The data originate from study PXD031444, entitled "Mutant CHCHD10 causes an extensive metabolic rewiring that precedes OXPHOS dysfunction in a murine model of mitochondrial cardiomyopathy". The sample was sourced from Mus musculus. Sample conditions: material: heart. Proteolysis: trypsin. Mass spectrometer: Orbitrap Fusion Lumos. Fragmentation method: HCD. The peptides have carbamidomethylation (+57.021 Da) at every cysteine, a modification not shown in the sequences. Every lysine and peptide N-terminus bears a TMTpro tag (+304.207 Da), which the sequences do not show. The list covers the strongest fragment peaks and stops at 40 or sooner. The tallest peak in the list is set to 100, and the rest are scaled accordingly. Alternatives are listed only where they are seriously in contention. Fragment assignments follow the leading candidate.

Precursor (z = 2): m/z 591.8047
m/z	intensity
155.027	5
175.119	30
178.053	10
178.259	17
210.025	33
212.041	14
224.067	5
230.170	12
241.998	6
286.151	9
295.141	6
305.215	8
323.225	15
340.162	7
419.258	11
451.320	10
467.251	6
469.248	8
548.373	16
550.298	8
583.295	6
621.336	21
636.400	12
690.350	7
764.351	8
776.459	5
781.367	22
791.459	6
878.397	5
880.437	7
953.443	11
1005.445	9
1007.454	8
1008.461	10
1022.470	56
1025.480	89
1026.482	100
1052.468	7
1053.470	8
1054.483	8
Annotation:
- 175.12: y1 +R
- 764.35: y6
- 419.26: b1 +N
- 550.30: b2 +M
- 621.34: b3 +A
- 781.37: b4 +C
- 880.44: b5 +V
- 286.15: y2-17
- 583.30: precursor-17^2+
- 305.22: whole tag
Hits:
  NMACVQR (firm)
Mods: only the fixed ones
Monoisotopic mass: 1181.5970 Da
Mass error: -1.8 ppm
Bond coverage: 6 of 6
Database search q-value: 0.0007
From protein: Transgelin-2 (Tagln2, Q9WVA4)
Measured neutral mass: 1181.595 Da